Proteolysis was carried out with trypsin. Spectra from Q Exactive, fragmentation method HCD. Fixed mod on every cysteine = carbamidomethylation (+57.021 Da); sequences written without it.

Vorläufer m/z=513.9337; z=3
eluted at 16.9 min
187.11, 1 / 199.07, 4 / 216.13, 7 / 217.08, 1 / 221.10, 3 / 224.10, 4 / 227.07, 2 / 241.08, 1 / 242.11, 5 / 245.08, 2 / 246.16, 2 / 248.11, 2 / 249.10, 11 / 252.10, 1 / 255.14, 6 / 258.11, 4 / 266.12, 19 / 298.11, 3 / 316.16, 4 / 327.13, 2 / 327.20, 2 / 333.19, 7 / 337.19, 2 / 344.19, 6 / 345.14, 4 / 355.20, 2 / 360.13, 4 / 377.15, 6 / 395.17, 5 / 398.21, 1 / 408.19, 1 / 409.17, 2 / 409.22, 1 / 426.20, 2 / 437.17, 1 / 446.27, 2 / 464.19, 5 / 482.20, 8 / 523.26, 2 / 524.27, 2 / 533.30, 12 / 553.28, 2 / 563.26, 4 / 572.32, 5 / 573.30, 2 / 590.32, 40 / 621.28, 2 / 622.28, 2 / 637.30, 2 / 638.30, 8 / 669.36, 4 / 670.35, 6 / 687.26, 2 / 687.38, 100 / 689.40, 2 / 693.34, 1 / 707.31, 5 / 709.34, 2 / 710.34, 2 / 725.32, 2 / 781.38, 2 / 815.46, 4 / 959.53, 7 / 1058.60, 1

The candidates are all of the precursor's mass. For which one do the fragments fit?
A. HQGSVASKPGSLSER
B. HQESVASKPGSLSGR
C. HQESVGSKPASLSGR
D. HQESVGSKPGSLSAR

HQESVGSKPGSLSAR, listed as D. b and y ions matched to peaks: 2 for A, 6 for B, 11 for C and 15 for D.

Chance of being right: 0.99
Identified fragments:
187.11: internal SV
199.07: internal ES-H2O
216.13: internal SK
217.08: internal ES
224.10: internal PGS-H2O
242.11: internal PGS
246.16: y_2
248.11: b_2-H2O
249.10: b_2-NH3
258.11: internal QE
266.12: b_2
316.16: y_3-NH3
327.13: internal QES-H2O
333.19: y_3
344.19: y_7 2+
345.14: internal QES
355.20: internal PGSL
377.15: b_3-H2O
395.17: b_3
446.27: y_4
464.19: b_4-H2O
482.20: b_4
533.30: y_5
563.26: b_5-H2O
572.32: y_6-H2O
573.30: y_6-NH3
590.32: y_6
638.30: b_6
669.36: y_7-H2O
670.35: y_7-NH3
687.38: y_7
707.31: b_7-H2O
725.32: b_7
815.46: y_8
959.53: y_10
1058.60: y_11